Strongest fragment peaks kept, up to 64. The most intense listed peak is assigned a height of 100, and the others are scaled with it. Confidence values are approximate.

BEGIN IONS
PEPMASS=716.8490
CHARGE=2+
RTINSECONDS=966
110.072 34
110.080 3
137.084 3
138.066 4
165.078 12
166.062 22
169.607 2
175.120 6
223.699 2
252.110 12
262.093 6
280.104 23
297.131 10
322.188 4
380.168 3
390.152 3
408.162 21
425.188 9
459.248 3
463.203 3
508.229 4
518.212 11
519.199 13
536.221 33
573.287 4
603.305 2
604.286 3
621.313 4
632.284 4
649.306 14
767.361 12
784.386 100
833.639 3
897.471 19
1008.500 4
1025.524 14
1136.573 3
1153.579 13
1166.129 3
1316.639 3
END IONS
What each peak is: 110.072 (imm. H) | 138.066 (a1) | 166.062 (b1) | 175.120 (y1) | 252.110 (a2) | 262.093 (b2-H2O) | 280.104 (b2) | 322.188 (y2) | 380.168 (a3) | 390.152 (b3-H2O) | 408.162 (b3) | 459.248 (y3) | 463.203 (PNNH internal) | 508.229 (a4) | 518.212 (b4-H2O) | 519.199 (b4-NH3) | 536.221 (b4) | 573.287 (y4) | 621.313 (a5) | 632.284 (b5-NH3) | 649.306 (b5) | 767.361 (y6-NH3) | 784.386 (y6) | 897.471 (y7) | 1008.500 (y8-NH3) | 1025.524 (y8) | 1136.573 (y9-NH3) | 1153.579 (y9)
Suggested sequence: [Formyl]-HNQQIPNNHFR, 0.90
Precursor mass error: +5.5 ppm; Cleavages seen: 9 of 10; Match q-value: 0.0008

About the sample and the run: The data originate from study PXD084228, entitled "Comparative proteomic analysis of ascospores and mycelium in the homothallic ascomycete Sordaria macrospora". Material from Sordaria macrospora was analysed. Recorded for this sample: genotype: wild type; medium: SWG medium. Proteins were digested with trypsin. Spectra were acquired by HCD fragmentation; the instrument was Q Exactive HF.